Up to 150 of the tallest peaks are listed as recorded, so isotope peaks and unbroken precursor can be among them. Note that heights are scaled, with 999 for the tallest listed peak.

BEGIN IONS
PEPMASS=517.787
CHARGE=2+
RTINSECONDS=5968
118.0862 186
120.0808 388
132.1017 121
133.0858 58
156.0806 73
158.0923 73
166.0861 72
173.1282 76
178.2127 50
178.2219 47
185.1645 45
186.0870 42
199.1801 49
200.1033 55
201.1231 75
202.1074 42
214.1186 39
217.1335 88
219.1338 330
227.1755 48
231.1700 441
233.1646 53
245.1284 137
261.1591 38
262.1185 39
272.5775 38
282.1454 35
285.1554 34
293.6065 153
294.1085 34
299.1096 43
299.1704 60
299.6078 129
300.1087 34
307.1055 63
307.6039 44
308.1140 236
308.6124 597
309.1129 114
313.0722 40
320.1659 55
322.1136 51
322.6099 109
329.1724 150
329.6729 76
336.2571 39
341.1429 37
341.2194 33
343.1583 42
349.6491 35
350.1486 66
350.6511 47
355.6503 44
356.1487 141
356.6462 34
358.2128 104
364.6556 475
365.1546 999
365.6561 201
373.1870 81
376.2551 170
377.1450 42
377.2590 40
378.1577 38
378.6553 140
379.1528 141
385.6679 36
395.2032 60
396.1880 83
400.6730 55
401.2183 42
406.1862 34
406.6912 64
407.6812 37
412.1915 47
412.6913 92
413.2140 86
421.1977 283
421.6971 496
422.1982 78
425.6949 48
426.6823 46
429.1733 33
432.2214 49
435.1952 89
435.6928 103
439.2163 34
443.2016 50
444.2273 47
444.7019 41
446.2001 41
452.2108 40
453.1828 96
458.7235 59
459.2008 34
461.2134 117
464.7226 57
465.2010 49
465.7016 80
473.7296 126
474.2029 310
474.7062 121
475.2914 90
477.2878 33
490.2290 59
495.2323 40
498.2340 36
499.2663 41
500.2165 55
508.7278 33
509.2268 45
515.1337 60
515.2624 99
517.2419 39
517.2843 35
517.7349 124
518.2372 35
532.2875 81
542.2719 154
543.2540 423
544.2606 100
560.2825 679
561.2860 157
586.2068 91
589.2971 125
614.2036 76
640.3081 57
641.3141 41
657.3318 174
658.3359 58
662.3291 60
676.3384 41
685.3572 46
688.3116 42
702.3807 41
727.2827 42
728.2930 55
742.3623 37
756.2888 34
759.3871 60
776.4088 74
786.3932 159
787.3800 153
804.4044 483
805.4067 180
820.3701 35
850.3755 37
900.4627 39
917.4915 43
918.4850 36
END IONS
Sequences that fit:
  QAVNFPFLV 99%
Modified residues: none; Formula: C51H75N11O12; Cleavages seen: 7 of 8; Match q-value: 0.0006
Identified fragments: y1+ 118.0862, y2+ 231.1700, y4+ 475.2914, b2+ 200.1033, b3+ 299.1704, b4+ 413.2140, b5+ 560.2825, b6+ 657.3318, b7+ 804.4044, b8+ 917.4915, b3-NH3+ 282.1454, b4-H2O+ 395.2032, b4-NH3+ 396.1880, b5-H2O+ 542.2719, b5-NH3+ 543.2540, b6-NH3+ 640.3081, b7-H2O+ 786.3932, b7-NH3+ 787.3800, b8-NH3+ 900.4627, a5+ 532.2875, a7+ 776.4088, int(AVN) 285.1554, int(PFL) 358.2128, int(AVNF) 432.2214, imm. F 120.0808, b5-NH3+ M+1 544.2606, b5+ M+1 561.2860, b6-NH3+ M+1 641.3141, b6+ M+1 658.3359, b7+ M+1 805.4067

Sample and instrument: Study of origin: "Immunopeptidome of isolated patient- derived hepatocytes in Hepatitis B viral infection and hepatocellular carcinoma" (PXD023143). The analysed material came from Homo sapiens. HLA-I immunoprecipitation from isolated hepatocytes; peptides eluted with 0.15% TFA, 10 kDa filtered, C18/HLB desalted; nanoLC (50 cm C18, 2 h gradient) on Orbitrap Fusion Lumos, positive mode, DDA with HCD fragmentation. The sample: extract: HLA-I bound peptides (immunoprecipitation). Undigested sample; no protease applied. Setup: Orbitrap Fusion Lumos, HCD.